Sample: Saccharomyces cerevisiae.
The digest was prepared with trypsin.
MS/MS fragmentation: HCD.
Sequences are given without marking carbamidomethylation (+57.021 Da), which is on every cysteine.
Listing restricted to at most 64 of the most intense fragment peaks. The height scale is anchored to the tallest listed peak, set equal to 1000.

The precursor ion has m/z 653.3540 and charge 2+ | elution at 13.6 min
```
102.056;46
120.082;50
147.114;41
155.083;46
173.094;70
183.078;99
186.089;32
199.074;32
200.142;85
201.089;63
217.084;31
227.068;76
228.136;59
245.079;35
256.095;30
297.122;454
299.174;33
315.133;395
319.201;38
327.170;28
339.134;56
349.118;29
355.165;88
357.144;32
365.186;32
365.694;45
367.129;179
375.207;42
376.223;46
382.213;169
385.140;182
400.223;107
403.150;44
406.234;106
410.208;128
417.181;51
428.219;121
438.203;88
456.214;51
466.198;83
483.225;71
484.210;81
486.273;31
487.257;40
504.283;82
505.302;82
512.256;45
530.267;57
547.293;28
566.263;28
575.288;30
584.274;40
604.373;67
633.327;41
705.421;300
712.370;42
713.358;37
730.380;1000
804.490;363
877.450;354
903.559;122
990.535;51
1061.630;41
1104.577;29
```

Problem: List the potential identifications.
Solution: EDGTVVTVVSTAK
Assignment confidence: 99%

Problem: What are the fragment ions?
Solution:
m/z 102.06: a1
m/z 147.11: y1
m/z 200.14: y2-H2O
m/z 217.08: a2
m/z 227.07: b2-H2O
m/z 245.08: b2
m/z 319.20: y3
m/z 385.14: b4-H2O
m/z 403.15: b4
m/z 406.23: y4
m/z 484.21: b5-H2O
m/z 505.30: y5
m/z 604.37: y6
m/z 705.42: y7
m/z 804.49: y8
m/z 903.56: y9
m/z 1061.63: y11